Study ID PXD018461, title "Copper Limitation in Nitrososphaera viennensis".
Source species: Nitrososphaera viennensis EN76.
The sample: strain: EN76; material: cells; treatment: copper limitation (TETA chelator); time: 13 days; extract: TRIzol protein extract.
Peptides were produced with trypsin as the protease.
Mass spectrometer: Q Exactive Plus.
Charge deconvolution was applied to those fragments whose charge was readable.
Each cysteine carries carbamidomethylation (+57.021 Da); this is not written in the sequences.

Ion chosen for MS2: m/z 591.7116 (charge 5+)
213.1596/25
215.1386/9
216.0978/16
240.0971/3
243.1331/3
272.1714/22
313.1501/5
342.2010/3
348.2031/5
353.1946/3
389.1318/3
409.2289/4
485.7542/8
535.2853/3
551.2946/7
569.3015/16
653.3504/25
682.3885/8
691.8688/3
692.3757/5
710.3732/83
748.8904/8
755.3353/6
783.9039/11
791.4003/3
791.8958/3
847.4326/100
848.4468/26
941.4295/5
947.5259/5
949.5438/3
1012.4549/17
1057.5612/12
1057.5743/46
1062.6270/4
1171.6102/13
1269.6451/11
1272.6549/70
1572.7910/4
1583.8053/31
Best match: VIEQYKEHLEINSVTNPIHGPFHPR, 99%
Formula: C134H204N38O38 | Backbone bonds with an ion: 14 of 24 | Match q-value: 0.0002 | Source protein: Large ribosomal subunit protein uL13 (rpl13p, A0A060HEZ5) | Residues: 56-80 | Precursor neutral mass: 2953.522 Da
Annotated peaks: y7 at 847.4326, y6 at 710.3732, y11 at 1272.6549, y9 at 1057.5743, b13 at 1583.8053, b2 at 213.1596, y5 at 653.3504, y2 at 272.1714, internal TN at 216.0978, y10 at 1171.6102, b10 at 1269.6451, internal IE-CO at 215.1386, b12++ at 748.8904, internal PIH at 348.2031, internal TNP at 313.1501, b11++ isotope at 692.3757, y14 at 1572.7910, y3 at 409.2289, b3 at 342.2010, internal IE at 243.1331, b11++ at 691.8688, y9+++ at 353.1946